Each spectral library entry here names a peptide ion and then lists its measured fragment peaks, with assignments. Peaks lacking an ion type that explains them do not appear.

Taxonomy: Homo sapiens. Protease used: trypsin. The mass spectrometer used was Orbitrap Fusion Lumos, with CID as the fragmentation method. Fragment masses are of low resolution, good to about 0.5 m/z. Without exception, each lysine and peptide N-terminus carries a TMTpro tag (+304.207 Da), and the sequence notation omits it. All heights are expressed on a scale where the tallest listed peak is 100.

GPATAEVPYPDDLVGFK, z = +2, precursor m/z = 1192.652
BEGIN PEAKS
> 451.37 12 y1
> 631.42 9 b4
> 655.41 20 y3
> 702.49 9 b5
> 754.55 7 y4
> 831.51 39 b6
> 832.53 9 b6 iso1
> 867.66 12 y5
> 902.59 9 a7
> 930.57 80 b7
> 931.54 17 b7 iso1
> 982.71 11 y6
> 983.64 6 y6 iso1
> 1027.68 5 b8
> 1162.66 9 a9
> 1183.66 5 precursor-18^2
> 1402.78 9 b11
> 1454.76 100 y10
> 1455.80 50 y10 iso1
> 1517.74 9 b12
> 1553.86 18 y11
> 1554.85 9 y11 iso1
> 1612.87 6 b13-18
> 1630.84 5 b13
> 1682.90 6 y12
> 1729.84 13 b14
> 1730.86 8 b14 iso1
> 1933.98 6 b16
END PEAKS
Confidence: secure, 99%

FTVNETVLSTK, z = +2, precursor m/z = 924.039
BEGIN PEAKS
> 451.34 89 y1
> 452.35 43 b1
> 552.40 37 y2
> 639.45 64 y3
> 640.40 14 y3 iso1
> 652.43 18 b3
> 752.55 49 y4
> 766.53 18 b4
> 851.63 25 y5
> 915.28 100 precursor-18^2
> 952.62 24 y6
> 996.58 29 b6
> 997.77 21 b6 iso1
> 1063.64 42 y7-18
> 1077.62 28 b7-18
> 1081.66 17 y7
> 1095.68 43 b7
> 1178.69 20 y8-17
> 1179.60 15 y8-17 iso1
> 1195.71 44 y8
> 1208.70 69 b8
> 1209.64 23 b8 iso1
> 1294.75 20 y9
> 1295.73 25 b9
> 1296.80 20 b9 iso1
> 1395.76 39 y10
> 1396.75 66 b10
> 1397.67 16 b10 iso1
END PEAKS
Confidence: secure, 99%